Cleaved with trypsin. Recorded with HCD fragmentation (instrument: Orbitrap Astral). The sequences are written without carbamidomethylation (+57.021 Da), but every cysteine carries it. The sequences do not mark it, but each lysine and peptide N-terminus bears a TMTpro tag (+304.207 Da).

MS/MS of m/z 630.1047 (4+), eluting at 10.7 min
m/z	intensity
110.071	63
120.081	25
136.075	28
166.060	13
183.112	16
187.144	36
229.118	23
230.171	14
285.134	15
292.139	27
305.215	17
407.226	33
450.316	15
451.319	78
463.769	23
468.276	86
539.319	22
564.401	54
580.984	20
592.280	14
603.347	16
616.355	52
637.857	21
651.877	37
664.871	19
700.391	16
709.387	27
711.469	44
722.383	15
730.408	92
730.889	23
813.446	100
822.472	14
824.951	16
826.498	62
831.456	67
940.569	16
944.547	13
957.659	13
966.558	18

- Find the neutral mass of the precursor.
  2516.390 Da, obtained as 4 × (m/z − 1.00728).

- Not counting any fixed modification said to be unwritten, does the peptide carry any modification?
  Yes. Reportable: citrullination on R12.

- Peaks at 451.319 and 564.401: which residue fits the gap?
  The difference is 113.082, which corresponds to leucine or isoleucine (L/I), residue mass 113.084.

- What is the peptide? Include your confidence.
  YYVTIIDAPGHR[+0.9840]DFIK
ID confidence: probable

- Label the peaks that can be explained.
  - y1 +K, 451.319
- y2 +I, 564.401
- y3 +F, 711.469
- y4 +D, 826.498
- y8^2+, 637.857
- y10^2+ +DA, 730.889
- b1 +Y, 468.276
- b3 +YV, 730.408
- b4 +T, 831.456
- b5 +I, 944.547
- y5-17, 966.558
- y9-17^2+, 664.871
- y10-17^2+, 722.383
- b4-18, 813.446
- a2, 603.347
- internal-ID, 229.118
- internal-PGH, 292.139
- imm(H), 110.071
- imm(F), 120.081
- imm(Y), 136.075
- intact tag, 305.215

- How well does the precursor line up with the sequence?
  -1.1 ppm, based on a calculated m/z of 630.1054.

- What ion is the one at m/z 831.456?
  The signal at m/z 831.456 is annotated b4: the first 4 residues (YYVT), charge 1+.

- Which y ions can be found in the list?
  y1, y2, y3, y4, y8 and y10.

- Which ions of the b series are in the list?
  b1, b3, b4 and b5.